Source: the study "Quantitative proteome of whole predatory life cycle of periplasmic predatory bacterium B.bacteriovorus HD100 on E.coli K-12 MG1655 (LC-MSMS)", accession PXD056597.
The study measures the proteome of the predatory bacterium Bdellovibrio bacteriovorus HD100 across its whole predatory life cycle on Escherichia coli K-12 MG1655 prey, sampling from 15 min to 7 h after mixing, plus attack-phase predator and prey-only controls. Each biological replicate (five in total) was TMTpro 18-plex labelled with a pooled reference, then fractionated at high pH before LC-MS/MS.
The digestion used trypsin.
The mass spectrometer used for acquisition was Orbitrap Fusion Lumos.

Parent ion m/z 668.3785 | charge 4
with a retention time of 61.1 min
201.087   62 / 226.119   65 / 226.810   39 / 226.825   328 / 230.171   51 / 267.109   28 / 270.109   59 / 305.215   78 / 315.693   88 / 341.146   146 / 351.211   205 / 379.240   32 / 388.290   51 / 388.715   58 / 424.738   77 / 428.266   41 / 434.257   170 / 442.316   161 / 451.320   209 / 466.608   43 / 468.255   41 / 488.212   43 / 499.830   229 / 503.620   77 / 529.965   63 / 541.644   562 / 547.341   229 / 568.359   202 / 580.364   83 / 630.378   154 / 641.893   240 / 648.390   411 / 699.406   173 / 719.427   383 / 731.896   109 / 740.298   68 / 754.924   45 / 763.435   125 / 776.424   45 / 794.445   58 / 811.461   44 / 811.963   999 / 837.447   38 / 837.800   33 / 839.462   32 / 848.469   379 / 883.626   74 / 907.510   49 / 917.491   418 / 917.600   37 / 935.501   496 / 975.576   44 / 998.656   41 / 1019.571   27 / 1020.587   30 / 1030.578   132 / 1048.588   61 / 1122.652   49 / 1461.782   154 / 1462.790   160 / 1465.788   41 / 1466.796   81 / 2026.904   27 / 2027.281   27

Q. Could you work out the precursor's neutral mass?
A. 2669.485 Da, obtained as 4 × (m/z − 1.00728).

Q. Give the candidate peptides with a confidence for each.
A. (tmtpro)-EITAESIPQDFHDK(tmtpro)K(tmtpro)
Chance of being right: 99%

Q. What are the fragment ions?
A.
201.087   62 [int AE] / 226.119   65 [int PQ] / 226.810   39 [none] / 226.825   328 [none] / 230.171   51 [none] / 267.109   28 [none] / 270.109   59 [none] / 305.215   78 [intact tag] / 315.693   88 [none] / 341.146   146 [int PQD] / 351.211   205 [none] / 379.240   32 [y4³⁺] / 388.290   51 [none] / 388.715   58 [none] / 424.738   77 [none] / 428.266   41 [y5³⁺] / 434.257   170 [b1] / 442.316   161 [y2²⁺] / 451.320   209 [y1] / 466.608   43 [y6³⁺] / 468.255   41 [none] / 488.212   43 [int PQDF] / 499.830   229 [y3²⁺] / 503.620   77 [none] / 529.965   63 [none] / 541.644   562 [y8³⁺] / 547.341   229 [b2] / 568.359   202 [y4²⁺] / 580.364   83 [none] / 630.378   154 [b3-H2O] / 641.893   240 [y5²⁺] / 648.390   411 [b3] / 699.406   173 [y6²⁺] / 719.427   383 [b4] / 731.896   109 [none] / 740.298   68 [int PQDFHD] / 754.924   45 [y7-NH3²⁺] / 763.435   125 [y7²⁺] / 776.424   45 [none] / 794.445   58 [none] / 811.461   44 [none] / 811.963   999 [y8²⁺] / 837.447   38 [none] / 837.800   33 [none] / 839.462   32 [none] / 848.469   379 [b5] / 883.626   74 [y2] / 907.510   49 [a6] / 917.491   418 [b6-H2O] / 917.600   37 [none] / 935.501   496 [b6] / 975.576   44 [none] / 998.656   41 [y3] / 1019.571   27 [none] / 1020.587   30 [a7] / 1030.578   132 [b7-H2O] / 1048.588   61 [b7] / 1122.652   49 [none] / 1461.782   154 [none] / 1462.790   160 [none] / 1465.788   41 [none] / 1466.796   81 [none] / 2026.904   27 [none] / 2027.281   27 [none]

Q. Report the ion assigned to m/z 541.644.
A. m/z 541.644 is labelled y8³⁺, which refers to the last 8 residues (PQDFHDKK), charge 3+.

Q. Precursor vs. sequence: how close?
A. Taking 668.3784 as the calculated m/z, the error equals +0.1 ppm.

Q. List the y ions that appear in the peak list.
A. y1, y2, y3, y4, y5, y6, y7 and y8.